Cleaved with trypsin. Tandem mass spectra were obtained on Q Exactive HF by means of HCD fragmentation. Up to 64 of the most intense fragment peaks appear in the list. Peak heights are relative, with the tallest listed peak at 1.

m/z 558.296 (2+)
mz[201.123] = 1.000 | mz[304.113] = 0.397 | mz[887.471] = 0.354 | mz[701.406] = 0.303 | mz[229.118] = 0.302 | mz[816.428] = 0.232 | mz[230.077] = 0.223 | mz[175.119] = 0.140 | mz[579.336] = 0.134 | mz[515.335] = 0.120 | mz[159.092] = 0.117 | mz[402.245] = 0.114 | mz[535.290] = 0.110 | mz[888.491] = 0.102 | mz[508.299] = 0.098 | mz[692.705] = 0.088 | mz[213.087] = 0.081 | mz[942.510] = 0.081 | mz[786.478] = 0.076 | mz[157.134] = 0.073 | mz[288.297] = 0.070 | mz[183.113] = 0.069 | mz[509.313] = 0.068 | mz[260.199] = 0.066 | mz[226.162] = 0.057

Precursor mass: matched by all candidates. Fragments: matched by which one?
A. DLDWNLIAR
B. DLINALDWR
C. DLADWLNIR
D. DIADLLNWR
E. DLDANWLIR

DLADWLNIR, listed as C. How many b and y ions match? 3 for A, 3 for B, 7 for C, 5 for D and 4 for E.

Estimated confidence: 99%
Matched peaks:
201.123  a(2)
887.471  y(7)
701.406  y(5)
229.118  b(2)
816.428  y(6)
175.119  y(1)
515.335  y(4)
159.092  imm. W
402.245  y(3)